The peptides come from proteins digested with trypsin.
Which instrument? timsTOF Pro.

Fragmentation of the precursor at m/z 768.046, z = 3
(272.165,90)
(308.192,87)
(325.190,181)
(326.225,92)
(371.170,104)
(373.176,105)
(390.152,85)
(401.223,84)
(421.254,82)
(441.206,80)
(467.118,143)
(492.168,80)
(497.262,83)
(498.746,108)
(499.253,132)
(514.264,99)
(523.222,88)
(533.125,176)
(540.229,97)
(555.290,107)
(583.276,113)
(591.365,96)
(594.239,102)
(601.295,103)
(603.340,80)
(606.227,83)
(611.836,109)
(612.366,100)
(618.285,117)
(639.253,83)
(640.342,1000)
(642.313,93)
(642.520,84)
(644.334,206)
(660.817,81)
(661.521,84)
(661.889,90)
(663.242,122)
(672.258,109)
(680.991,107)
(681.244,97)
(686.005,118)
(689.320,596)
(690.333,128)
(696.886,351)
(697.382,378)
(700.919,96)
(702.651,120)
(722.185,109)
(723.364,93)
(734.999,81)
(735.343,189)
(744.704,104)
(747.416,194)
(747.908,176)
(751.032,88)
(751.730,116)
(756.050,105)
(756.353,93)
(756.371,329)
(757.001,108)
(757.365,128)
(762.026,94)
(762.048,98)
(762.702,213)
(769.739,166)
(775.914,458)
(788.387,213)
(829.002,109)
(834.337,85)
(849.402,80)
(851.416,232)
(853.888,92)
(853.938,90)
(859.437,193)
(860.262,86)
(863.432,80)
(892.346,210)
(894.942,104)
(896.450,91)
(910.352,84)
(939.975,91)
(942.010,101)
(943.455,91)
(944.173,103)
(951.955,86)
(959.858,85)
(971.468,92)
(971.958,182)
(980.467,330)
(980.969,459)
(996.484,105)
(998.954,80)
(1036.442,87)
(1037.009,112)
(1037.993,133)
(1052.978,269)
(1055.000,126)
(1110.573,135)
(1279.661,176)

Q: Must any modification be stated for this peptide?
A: Yes, it has trioxidation on C7.

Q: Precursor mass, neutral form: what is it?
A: 2301.116 Da, where the mass equals 3 times (m/z − 1.00728).

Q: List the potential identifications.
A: QTIGNSC[Trioxidation]GTIGLIHAVANNQDK [0.90]

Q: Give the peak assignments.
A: 325.190 (b3-18), 373.176 (y3-17), 421.254 (internal GLIH), 498.746 (y9^2+), 514.264 (b5), 555.290 (y10^2+), 583.276 (b6-18), 601.295 (b6), 611.836 (y11^2+), 618.285 (y5), 640.342 (y12^2+), 689.320 (y6), 696.886 (y13^2+), 697.382 (y13^2+ iso1), 747.416 (y14^2+), 762.048 (precursor-18^3+), 775.914 (y15^2+), 788.387 (y7), 851.416 (y16^2+), 859.437 (y8), 892.346 (b9-18), 894.942 (y17^2+), 910.352 (b9), 943.455 (y18-17^2+), 951.955 (y18^2+), 971.468 (y19-18^2+), 971.958 (y19-17^2+), 980.467 (y19^2+), 980.969 (y19^2+ iso1), 996.484 (y9), 1037.009 (y20^2+), 1279.661 (y12)

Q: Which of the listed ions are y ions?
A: y5, y6, y7, y8, y9, y10, y11, y12, y13, y14, y15, y16, y17, y18, y19 and y20.